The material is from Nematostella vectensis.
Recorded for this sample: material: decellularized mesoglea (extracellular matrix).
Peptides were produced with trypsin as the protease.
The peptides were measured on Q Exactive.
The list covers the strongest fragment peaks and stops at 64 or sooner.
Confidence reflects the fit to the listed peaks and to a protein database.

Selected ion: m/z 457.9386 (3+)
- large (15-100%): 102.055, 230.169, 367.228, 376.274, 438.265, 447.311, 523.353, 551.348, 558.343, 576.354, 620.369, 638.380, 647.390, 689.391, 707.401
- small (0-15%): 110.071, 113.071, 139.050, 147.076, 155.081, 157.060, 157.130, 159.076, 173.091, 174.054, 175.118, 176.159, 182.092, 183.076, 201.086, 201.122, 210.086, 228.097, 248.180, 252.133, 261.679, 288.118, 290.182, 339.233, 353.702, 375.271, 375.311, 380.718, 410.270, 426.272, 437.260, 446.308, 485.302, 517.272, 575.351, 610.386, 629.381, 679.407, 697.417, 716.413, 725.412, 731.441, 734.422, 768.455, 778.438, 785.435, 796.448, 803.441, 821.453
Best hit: [+229.1629]-HALSSAEAK[+229.1629]
ID confidence: very high
Alternative assignments: none close
Mods: a TMT 6/10/11-plex tag on the N-terminus and a TMT 6/10/11-plex tag on K9
Backbone bonds with an ion: 8 of 8
Source protein: LamG-like jellyroll fold domain-containing protein (NEMVEDRAFT_v1g238642, A7RIY7)
Protein positions: 278-286
Species: Nematostella vectensis
Measured neutral mass: 1370.794 Da
Peaks accounted for: imm E at 102.055, imm H at 110.071, int SA at 159.076, int AE-CO at 173.091, int AE-H2O at 183.076, int AE at 201.086, int LS at 201.122, intact tag at 230.169, int SAE at 288.118, a1 at 339.233, b1 at 367.228, y1 at 376.274, a2 at 410.270, b2 at 438.265, y2 at 447.311, a3 at 523.353, b3 at 551.348, y3-H2O at 558.343, y3 at 576.354, a4 at 610.386, b4-H2O at 620.369, y4-H2O at 629.381, b4 at 638.380, y4 at 647.390, a5 at 697.417, b5-H2O at 707.401, y5-H2O at 716.413, b5 at 725.412, y5 at 734.422, a6 at 768.455, b6-H2O at 778.438, b6 at 796.448, y6-H2O at 803.441, y6 at 821.453